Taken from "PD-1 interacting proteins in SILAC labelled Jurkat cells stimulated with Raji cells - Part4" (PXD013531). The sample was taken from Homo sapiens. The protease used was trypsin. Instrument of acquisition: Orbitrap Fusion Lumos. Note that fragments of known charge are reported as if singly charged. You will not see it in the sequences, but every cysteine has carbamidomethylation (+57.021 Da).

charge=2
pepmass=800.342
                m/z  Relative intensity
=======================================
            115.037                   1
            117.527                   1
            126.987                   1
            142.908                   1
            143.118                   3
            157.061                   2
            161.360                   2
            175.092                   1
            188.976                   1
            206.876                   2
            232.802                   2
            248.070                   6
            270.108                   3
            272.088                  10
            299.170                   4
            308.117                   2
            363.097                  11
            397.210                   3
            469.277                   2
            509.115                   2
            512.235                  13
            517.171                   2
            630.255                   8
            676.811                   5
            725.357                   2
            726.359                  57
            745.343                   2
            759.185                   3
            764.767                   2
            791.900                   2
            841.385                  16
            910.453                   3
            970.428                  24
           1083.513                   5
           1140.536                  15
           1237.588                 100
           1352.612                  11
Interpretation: SCDPGLEDPCGLNR[Label:13C(6)15N(4)], very high
Theoretical neutral mass: 1598.6693 Da
Explained intensity: 86%
Bond coverage: 9 of 13
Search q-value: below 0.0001
Protein match: Exportin-5 (XPO5, Q9HAV4)
Protein's organism: Homo sapiens
Observed mass: 1598.669 Da
Order taken from the database: S1-C2, P9-C10, G11-L12, N13-R14
Peak assignments: 299.17 y2, 469.28 y4, 726.36 y6, 841.39 y7, 970.43 y8, 1083.51 y9, 1140.54 y10, 1237.59 y11, 1352.61 y12, 676.81 y12++, 248.07 b2, 363.10 b3, 517.17 b5, 630.26 b6, 270.11 internal-DPG, 397.21 internal-PGLE, 512.24 internal-PGLED